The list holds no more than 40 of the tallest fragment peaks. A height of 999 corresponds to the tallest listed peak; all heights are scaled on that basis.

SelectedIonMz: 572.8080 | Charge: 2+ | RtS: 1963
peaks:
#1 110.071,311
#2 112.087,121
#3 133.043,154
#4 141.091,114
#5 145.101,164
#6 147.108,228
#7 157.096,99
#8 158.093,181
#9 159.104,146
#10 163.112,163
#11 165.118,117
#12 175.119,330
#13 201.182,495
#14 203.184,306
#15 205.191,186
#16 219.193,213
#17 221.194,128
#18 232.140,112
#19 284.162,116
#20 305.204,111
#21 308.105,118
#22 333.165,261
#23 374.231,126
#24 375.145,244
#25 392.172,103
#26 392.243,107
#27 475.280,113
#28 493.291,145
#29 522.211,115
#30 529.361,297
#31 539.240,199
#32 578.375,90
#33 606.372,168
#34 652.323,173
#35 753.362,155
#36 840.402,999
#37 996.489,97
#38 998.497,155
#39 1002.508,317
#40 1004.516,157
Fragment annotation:
112.087: imm. R-NH3
133.043: imm. C(cam)
158.093: y1-NH3
175.119: y1
232.140: y2
375.145: y3-NH3
392.172: y3
392.243: b1
475.280: b2-H2O
493.291: b2
522.211: y4-NH3
539.240: y4
578.375: a3
606.372: b3
652.323: y5
753.362: y6
Call: (+304.21)-STLFC(+57.02)GR
Confidence in the match: confident
Mass error: +0.1 ppm
Bond coverage: 6 of 6
Neutral mass: 1143.601 Da

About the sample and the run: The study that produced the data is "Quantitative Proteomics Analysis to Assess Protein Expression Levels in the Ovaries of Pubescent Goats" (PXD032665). The sample is from Capra hircus. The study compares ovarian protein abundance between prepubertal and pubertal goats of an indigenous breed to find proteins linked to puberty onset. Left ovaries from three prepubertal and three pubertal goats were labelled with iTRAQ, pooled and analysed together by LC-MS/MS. Sample details: strain: Anhui white goat; material: ovary; itraq mix: prepubertal and pubertal ovaries. For digestion, trypsin was used. Data were collected on Q Exactive HF.